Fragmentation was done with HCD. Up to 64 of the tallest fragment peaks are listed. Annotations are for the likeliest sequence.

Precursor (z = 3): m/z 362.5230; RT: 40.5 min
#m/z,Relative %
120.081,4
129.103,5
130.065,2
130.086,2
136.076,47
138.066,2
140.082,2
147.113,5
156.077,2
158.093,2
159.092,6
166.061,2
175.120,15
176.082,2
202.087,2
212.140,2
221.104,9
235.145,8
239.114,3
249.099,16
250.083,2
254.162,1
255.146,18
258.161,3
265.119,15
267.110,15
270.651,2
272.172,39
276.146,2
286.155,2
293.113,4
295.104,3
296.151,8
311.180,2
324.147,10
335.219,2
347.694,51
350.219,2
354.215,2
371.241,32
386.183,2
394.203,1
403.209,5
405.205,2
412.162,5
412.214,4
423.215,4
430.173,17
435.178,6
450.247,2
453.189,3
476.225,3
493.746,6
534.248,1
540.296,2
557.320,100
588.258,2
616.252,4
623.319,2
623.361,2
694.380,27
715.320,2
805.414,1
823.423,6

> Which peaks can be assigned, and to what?
m/z 175.120: y_1
m/z 272.172: y_2
m/z 371.241: y_3
m/z 557.320: y_4
m/z 694.380: y_5
m/z 347.694: y_5(2+)
m/z 823.423: y_6
m/z 412.214: y_6(2+)
m/z 493.746: y_7(2+)
m/z 715.320: b_5
m/z 158.093: y_1-17
m/z 254.162: y_2-18
m/z 255.146: y_2-17
m/z 354.215: y_3-17
m/z 540.296: y_4-17
m/z 270.651: y_4-17(2+)
m/z 805.414: y_6-18
m/z 403.209: y_6-18(2+)
m/z 235.145: a_2
m/z 239.114: EH-28 internal
m/z 249.099: EH-18 internal
m/z 258.161: WV-28 internal
m/z 265.119: YE-28 internal
m/z 267.110: EH internal
m/z 286.155: WV internal
m/z 293.113: YE internal
m/z 296.151: HW-28 internal
m/z 324.147: HW internal
m/z 412.162: YEH-18 internal
m/z 423.215: HWV internal
m/z 430.173: YEH internal
m/z 435.178: EHW-18 internal
m/z 453.189: EHW internal
m/z 616.252: YEHW internal
m/z 136.076: imm(Y)
m/z 159.092: imm(W)

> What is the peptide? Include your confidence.
VYEHWVPR (very high)

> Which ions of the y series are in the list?
y1, y2, y3, y4, y5, y6 and y7.

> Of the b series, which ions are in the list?
b5.

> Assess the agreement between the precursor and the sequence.
With a calculated m/z of 362.5224, the error comes to +1.6 ppm.